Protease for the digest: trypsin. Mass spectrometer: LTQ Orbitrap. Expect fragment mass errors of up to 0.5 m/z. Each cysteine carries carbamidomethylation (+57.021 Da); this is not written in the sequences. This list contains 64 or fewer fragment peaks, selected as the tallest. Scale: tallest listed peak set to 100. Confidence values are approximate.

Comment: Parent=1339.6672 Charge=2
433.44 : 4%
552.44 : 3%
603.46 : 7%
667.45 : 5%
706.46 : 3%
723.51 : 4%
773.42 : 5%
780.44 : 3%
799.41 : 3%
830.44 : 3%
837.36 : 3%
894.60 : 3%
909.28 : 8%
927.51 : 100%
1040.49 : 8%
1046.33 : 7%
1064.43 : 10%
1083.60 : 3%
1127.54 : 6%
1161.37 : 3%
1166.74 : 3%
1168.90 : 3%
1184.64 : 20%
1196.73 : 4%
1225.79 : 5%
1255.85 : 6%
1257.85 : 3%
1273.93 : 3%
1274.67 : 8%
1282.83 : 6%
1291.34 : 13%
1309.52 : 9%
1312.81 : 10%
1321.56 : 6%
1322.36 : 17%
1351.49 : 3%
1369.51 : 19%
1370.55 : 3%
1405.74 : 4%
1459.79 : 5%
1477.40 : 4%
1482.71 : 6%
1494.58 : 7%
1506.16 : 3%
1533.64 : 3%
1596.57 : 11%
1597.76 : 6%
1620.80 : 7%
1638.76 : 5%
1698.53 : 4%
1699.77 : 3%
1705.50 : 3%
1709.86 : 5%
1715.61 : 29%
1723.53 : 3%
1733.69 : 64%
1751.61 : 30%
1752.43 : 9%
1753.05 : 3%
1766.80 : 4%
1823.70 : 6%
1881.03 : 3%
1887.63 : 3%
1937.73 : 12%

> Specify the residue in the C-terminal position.
The residue is lysine (K).

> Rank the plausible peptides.
GGGGGGGIGGNGGGGINLGGAGSLPGGLGLGDGGK
Match confidence: secure, 99%

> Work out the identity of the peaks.
603.46 y7, 773.42 y9, 780.44 b12-H2O, 830.44 y10, 837.36 b13-H2O, 909.28 y11-H2O, 927.51 y11, 1040.49 y12, 1064.43 b16-H2O, 1083.60 y27²⁺, 1127.54 y13, 1184.64 y14, 1225.79 y31²⁺, 1282.83 y33²⁺, 1291.34 b18-H2O, 1309.52 b18, 1312.81 y16, 1351.49 y17-H2O, 1369.51 y17, 1370.55 y17 iso1, 1405.74 b20-H2O, 1482.71 y18, 1494.58 b21, 1533.64 b22-H2O, 1596.57 y19, 1597.76 y19 iso1, 1620.80 b23-H2O, 1638.76 b23, 1709.86 y20, 1733.69 b24-H2O, 1751.61 b24, 1752.43 b24 iso1, 1766.80 y21, 1881.03 y23, 1937.73 y24

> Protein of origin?
Uncharacterized protein (NPIL_72651, A0A8X6JY26), residues 295 to 329.

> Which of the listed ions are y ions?
y7, y9, y10, y11, y12, y13, y14, y16, y17, y18, y19, y20, y21, y23, y24, y27, y31 and y33.

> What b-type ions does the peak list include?
b18, b21, b23 and b24.

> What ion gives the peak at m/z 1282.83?
The annotation at m/z 1282.83 is y33²⁺, which stands for the last 33 residues (GGGGGIGGNGGGGINLGGAGSLPGGLGLGDGGK), charge 2+.